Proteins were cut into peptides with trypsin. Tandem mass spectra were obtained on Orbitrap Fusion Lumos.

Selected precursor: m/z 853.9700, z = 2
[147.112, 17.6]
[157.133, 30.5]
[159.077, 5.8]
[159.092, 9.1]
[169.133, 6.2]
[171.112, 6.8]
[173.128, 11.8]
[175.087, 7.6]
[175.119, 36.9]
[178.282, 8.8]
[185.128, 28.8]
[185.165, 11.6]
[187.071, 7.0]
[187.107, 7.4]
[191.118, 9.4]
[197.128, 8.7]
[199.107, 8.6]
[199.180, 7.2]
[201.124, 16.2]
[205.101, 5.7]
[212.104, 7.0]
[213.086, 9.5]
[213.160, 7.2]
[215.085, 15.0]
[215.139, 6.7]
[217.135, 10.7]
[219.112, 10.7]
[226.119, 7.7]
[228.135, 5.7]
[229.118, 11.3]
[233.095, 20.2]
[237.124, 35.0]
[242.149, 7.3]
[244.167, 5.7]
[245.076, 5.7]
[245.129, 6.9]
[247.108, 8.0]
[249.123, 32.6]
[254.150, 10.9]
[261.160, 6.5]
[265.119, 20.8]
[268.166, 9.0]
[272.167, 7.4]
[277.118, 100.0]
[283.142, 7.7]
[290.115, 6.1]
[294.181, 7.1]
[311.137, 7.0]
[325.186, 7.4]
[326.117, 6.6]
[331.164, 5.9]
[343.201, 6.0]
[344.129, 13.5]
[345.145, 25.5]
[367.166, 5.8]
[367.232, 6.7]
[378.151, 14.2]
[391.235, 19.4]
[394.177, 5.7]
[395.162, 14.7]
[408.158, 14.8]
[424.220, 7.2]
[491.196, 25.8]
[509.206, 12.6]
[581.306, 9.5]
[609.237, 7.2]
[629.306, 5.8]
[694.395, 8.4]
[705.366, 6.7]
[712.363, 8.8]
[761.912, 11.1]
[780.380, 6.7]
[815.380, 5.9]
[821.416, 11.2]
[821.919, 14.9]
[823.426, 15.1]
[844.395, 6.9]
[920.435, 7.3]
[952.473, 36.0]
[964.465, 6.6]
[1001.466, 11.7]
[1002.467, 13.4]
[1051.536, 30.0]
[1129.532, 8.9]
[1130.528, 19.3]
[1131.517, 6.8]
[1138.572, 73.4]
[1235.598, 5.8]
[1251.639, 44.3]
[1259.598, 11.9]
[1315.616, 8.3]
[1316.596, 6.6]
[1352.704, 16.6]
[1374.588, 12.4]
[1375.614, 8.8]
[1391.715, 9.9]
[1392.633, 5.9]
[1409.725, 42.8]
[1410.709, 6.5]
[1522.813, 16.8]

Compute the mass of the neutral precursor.
Mass (neutral) 1705.925 Da, computed as (m/z − 1.00728) × 2.

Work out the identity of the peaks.
175.119: y1 +R, 581.306: y4 +YKD, 694.395: y5 +I, 823.426: y6 +E, 952.473: y7 +E, 1051.536: y8 +V, 1138.572: y9 +S, 1251.639: y10 +L, 1352.704: y11 +T, 1409.725: y12 +G, 705.366: y12^2, 1522.813: y13 +L, 761.912: y13^2, 185.128: b2 +AI, 1391.715: y12-H2O, 157.133: a2

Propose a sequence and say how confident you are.
AILGTLSVEEIYKDR (firm)

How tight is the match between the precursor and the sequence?
The m/z calculates to 853.9698, so the error is +0.2 ppm.

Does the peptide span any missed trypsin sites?
1, namely after K13.

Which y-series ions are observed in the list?
y1, y4, y5, y6, y7, y8, y9, y10, y11, y12 and y13.

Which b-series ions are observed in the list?
b2.